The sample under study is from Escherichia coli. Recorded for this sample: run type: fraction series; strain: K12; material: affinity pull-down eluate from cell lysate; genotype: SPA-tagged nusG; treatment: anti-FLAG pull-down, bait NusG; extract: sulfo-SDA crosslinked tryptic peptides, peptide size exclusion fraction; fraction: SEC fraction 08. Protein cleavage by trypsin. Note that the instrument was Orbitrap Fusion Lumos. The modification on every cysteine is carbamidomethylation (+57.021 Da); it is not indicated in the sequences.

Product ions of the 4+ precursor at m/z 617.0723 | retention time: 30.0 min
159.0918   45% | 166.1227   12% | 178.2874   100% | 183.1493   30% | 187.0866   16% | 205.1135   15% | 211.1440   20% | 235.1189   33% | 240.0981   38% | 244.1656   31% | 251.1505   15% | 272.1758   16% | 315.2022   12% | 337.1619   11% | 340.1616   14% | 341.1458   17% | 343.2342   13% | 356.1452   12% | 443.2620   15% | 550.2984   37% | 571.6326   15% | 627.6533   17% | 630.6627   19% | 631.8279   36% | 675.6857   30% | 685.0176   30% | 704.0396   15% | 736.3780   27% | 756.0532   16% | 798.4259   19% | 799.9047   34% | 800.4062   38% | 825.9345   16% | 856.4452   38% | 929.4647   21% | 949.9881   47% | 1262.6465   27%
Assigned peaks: 244.1656 -> y2; 315.2022 -> y3; 443.2620 -> y4; 798.4259 -> y7; 929.4647 -> y8; 1262.6465 -> y11; 631.8279 -> y11(2+); 799.9047 -> y14(2+); 856.4452 -> y15(2+); 240.0981 -> b2-17; 340.1616 -> b3-18; 341.1458 -> b3-17; 550.2984 -> b5-18; 736.3780 -> b6-18; 183.1493 -> internal PL-28; 211.1440 -> internal PL; 235.1189 -> internal HP; 337.1619 -> internal AQH; 159.0918 -> immonium W; 800.4062 -> y14(2+) iso1
ID: QQTPLWLAQHPHVMAFHQAPK
Estimated confidence: 90%
Elemental formula: C114H169N33O27S
Monoisotopic mass: 2464.2586 Da
Error: +0.6 ppm
Bond coverage: 8 of 20
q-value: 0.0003
Protein: Ribosome rescue factor SmrB (smrB, Q8X5C4)
Residues: 140-160
Measured neutral mass: 2464.260 Da
Order taken from the database: Q1-W6, A8-H10, P11-V13, A15-H17, P20-K21